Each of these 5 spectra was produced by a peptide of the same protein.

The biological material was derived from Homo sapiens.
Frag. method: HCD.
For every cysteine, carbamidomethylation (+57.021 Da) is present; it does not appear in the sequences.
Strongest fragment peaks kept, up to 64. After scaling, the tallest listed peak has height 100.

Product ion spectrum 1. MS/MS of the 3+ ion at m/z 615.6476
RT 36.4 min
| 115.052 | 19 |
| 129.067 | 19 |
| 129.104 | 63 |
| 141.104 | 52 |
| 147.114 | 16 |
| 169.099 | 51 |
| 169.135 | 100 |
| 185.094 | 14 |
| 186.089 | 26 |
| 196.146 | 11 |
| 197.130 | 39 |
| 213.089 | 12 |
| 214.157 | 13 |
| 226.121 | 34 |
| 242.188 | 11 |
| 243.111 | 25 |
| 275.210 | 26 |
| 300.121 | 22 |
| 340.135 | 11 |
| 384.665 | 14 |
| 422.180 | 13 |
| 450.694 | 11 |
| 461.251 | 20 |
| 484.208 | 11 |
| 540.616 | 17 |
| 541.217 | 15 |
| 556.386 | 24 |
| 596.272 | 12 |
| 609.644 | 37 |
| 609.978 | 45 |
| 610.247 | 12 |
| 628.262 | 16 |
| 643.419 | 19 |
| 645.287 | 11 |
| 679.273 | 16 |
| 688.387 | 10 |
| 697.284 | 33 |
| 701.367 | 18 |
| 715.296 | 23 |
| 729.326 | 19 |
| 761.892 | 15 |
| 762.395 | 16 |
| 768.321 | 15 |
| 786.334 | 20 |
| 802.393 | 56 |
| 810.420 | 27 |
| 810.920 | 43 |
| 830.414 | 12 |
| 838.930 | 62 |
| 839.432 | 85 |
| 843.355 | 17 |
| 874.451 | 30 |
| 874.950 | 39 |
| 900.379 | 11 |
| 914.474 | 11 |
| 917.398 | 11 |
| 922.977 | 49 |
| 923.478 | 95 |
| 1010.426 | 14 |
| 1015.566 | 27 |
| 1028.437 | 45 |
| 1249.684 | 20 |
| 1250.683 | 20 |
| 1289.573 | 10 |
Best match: PAGPGESPHGWESPALKK
Chance of being right: 0.90
Runners-up: n/a
Matched peaks: 129.104 y1-H2O | 141.104 a2 | 147.114 y1 | 169.099 b2 | 226.121 b3 | 275.210 y2 | 540.616 y15^3 | 556.386 y5 | 596.272 b7 | 609.644 precursor-H2O^3 | 609.978 precursor-NH3^3 | 643.419 y6 | 645.287 b13^2 | 729.326 b15^2 | 761.892 y14^2 | 762.395 y14^2 13C | 810.420 y15^2 | 810.920 y15^2 13C | 830.414 y16-NH3^2 | 838.930 y16^2 | 839.432 y16^2 13C | 874.451 y17^2 | 874.950 y17^2 13C | 922.977 precursor^2 | 923.478 precursor^2 13C | 1015.566 y9 | 1249.684 y11 | 1250.683 y11 13C | 1289.573 b13

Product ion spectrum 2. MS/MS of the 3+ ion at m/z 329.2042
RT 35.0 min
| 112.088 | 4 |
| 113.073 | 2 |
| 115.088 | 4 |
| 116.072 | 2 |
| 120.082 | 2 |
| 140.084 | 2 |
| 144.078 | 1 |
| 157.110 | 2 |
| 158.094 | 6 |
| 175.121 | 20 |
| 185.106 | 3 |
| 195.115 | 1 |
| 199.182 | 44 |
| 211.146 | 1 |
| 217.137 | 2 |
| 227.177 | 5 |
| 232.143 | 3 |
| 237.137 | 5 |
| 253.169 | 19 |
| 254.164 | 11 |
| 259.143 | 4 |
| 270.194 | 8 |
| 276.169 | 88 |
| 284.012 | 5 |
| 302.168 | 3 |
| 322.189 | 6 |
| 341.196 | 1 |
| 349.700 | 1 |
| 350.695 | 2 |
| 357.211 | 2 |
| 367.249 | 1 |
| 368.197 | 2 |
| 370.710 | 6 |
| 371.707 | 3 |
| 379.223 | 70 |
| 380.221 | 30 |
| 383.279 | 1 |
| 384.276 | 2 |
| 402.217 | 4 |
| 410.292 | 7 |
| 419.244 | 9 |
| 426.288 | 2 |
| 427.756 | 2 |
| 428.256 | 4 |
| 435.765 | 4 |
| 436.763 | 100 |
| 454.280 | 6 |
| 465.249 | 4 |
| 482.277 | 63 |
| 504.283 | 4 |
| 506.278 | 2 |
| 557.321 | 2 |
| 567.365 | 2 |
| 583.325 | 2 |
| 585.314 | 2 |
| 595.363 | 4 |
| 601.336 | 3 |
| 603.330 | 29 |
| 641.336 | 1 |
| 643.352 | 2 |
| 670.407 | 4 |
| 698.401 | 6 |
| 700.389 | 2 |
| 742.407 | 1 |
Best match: IIRPSPFR
Chance of being right: 0.99
Runners-up: n/a
Matched peaks: 112.088 imm R-NH3 | 120.082 imm F | 157.110 y1-H2O | 158.094 y1-NH3 | 175.121 y1 | 199.182 a2 | 227.177 b2 | 254.164 internal-RP | 270.194 internal-IR | 302.168 y5^2 | 322.189 y2 | 341.196 internal-RPS | 367.249 internal-IRP | 371.707 y6-NH3^2 | 380.221 y6^2 | 383.279 b3 | 402.217 y3-NH3 | 419.244 y3 | 427.756 y7-H2O^2 | 436.763 y7^2 | 454.280 internal-IRPS | 506.278 y4 | 567.365 b5 | 585.314 y5-H2O | 603.330 y5 | 742.407 y6-NH3

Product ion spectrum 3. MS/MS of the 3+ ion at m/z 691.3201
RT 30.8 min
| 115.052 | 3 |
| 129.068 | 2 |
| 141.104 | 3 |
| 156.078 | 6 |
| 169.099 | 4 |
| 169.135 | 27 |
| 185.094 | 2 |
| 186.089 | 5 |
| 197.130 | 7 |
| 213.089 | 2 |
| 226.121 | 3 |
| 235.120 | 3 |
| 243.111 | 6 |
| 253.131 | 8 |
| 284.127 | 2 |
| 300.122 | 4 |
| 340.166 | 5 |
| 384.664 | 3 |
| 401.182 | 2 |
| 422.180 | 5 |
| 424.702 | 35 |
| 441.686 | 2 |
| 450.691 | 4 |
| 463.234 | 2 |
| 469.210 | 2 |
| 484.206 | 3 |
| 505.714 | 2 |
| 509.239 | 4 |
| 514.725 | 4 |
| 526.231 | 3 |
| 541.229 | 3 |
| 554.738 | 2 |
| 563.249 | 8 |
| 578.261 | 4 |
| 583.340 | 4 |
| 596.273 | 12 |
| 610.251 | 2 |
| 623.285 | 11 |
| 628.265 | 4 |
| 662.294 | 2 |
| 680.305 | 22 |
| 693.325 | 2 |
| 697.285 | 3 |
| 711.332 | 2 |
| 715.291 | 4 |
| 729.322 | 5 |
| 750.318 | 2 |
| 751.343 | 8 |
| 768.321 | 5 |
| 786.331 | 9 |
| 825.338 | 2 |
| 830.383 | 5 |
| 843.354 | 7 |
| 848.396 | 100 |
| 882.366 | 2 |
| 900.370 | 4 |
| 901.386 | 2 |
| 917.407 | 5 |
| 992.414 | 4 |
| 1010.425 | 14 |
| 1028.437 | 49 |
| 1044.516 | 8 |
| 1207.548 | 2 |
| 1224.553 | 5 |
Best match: SPDPSGSSAGGQPVPAGPGESPH
Chance of being right: 0.98
Runners-up: n/a
Matched peaks: 115.052 internal-GG | 129.068 internal-AG | 141.104 internal-PA-CO | 156.078 y1 | 169.099 internal-PA | 169.135 internal-PV-CO | 185.094 b2 | 186.089 internal-GQ | 197.130 internal-PV | 213.089 internal-PD | 226.121 internal-QP | 235.120 y2-H2O | 243.111 internal-GGQ | 253.131 y2 | 284.127 internal-PGE | 300.122 b3 | 340.166 y3 | 424.702 y9^2 | 469.210 y4 | 484.206 b5 | 509.239 internal-PAGPGE | 526.231 y5 | 541.229 b6 | 610.251 b7-H2O | 623.285 y6 | 628.265 b7 | 662.294 y7-H2O | 680.305 y7 | 697.285 b8-H2O | 715.291 b8 | 751.343 y8 | 768.321 b9-H2O | 786.331 b9 | 825.338 b10-H2O | 830.383 y9-H2O | 843.354 b10 | 848.396 y9 | 882.366 b11-H2O | 900.370 b11 | 1010.425 b12-H2O | 1028.437 b12 | 1044.516 y11 | 1224.553 b14

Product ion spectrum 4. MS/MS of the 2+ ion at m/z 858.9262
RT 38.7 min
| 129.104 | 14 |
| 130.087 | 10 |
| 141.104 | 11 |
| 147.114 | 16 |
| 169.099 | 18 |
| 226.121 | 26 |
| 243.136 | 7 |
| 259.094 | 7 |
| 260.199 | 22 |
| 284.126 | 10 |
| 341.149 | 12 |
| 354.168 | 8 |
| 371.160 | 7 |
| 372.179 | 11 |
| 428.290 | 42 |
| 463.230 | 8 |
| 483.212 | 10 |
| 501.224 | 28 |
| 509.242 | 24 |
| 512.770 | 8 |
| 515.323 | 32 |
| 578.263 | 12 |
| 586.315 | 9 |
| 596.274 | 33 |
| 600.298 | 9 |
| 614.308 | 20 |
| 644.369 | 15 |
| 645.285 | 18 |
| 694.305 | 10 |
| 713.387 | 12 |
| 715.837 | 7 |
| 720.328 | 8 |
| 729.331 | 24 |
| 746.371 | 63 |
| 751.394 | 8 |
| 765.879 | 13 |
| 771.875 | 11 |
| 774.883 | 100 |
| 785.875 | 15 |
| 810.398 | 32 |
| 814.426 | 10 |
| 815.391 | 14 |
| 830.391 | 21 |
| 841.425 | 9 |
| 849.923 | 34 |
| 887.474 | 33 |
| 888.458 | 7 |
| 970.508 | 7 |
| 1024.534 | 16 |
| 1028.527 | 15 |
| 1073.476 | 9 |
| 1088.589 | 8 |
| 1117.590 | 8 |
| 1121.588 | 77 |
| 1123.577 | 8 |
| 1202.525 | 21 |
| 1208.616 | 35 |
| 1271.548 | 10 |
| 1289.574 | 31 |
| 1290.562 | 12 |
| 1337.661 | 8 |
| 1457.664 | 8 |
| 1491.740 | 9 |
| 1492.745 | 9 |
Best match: PAGPGESPHGWESPALK
Chance of being right: 0.99
Runners-up: n/a
Matched peaks: 129.104 y1-H2O | 130.087 y1-NH3 | 141.104 a2 | 147.114 y1 | 169.099 b2 | 226.121 b3 | 260.199 y2 | 284.126 internal-PGE | 341.149 internal-GPGE | 371.160 internal-PGES | 428.290 y4 | 509.242 b6 | 512.770 y9^2 | 515.323 y5 | 578.263 b7-H2O | 596.274 b7 | 644.369 y6 | 645.285 b13^2 | 694.305 internal-PHGWES | 720.328 b15-H2O^2 | 729.331 b15^2 | 746.371 y14^2 | 765.879 y15-H2O^2 | 774.883 y15^2 | 785.875 b16^2 | 810.398 y16^2 | 830.391 b9 | 849.923 precursor-H2O^2 | 887.474 y8 | 1024.534 y9 | 1073.476 b11 | 1121.588 y10 | 1202.525 b12 | 1208.616 y11 | 1271.548 b13-H2O | 1289.574 b13 | 1337.661 y12 | 1457.664 b15 | 1491.740 y14 | 1492.745 y14 13C

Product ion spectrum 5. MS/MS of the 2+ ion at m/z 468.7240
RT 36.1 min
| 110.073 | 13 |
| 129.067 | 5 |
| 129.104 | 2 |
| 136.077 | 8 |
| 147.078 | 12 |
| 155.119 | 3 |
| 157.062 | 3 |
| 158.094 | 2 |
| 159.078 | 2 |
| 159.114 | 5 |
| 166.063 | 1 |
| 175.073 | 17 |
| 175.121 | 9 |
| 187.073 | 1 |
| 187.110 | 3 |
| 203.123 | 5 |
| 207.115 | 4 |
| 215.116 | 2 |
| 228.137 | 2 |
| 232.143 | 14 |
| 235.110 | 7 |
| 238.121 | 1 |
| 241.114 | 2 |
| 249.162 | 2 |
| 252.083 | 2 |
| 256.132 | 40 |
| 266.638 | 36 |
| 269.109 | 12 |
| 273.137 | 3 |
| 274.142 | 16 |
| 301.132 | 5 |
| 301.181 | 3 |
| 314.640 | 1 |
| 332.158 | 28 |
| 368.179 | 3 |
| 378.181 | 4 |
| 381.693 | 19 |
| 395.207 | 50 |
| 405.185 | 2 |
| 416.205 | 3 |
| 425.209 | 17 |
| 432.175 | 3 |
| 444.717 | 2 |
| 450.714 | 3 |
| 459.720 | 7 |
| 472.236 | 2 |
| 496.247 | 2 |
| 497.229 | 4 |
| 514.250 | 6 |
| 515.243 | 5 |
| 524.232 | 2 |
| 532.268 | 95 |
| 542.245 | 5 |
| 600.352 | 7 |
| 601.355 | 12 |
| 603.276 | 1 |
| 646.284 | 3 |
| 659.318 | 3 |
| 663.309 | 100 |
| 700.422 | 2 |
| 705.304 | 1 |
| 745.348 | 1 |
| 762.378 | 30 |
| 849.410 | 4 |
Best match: SSVMHYGR
Chance of being right: 0.99
Runners-up: n/a
Matched peaks: 110.073 imm H | 136.077 imm Y | 147.078 a2 | 157.062 b2-H2O | 158.094 y1-NH3 | 159.114 internal-SV-CO | 175.073 b2 | 175.121 y1 | 187.110 internal-SV | 215.116 y2-NH3 | 232.143 y2 | 241.114 internal-MH-CO | 256.132 b3-H2O | 266.638 y4^2 | 269.109 internal-MH | 273.137 internal-HY-CO | 274.142 b3 | 301.132 internal-HY | 332.158 y5^2 | 368.179 internal-VMH | 378.181 y3-NH3 | 381.693 y6^2 | 395.207 y3 | 405.185 b4 | 416.205 y7-H2O^2 | 425.209 y7^2 | 432.175 internal-MHY | 459.720 precursor-H2O^2 | 514.250 a5 | 515.243 y4-NH3 | 524.232 b5-H2O | 532.268 y4 | 542.245 b5 | 646.284 y5-NH3 | 663.309 y5 | 705.304 b6 | 745.348 y6-NH3 | 762.378 y6 | 849.410 y7

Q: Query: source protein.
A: Astacin-like metalloendopeptidase (ASTL, Q6HA08).

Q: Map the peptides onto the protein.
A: IIRPSPFR (78-85), SSVMHYGR (233-240), SPDPSGSSAGGQPVPAGPGESPH (322-344), PAGPGESPHGWESPALK (336-352), PAGPGESPHGWESPALKK (336-353).

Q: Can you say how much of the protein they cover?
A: 11% (48 of 431 residues).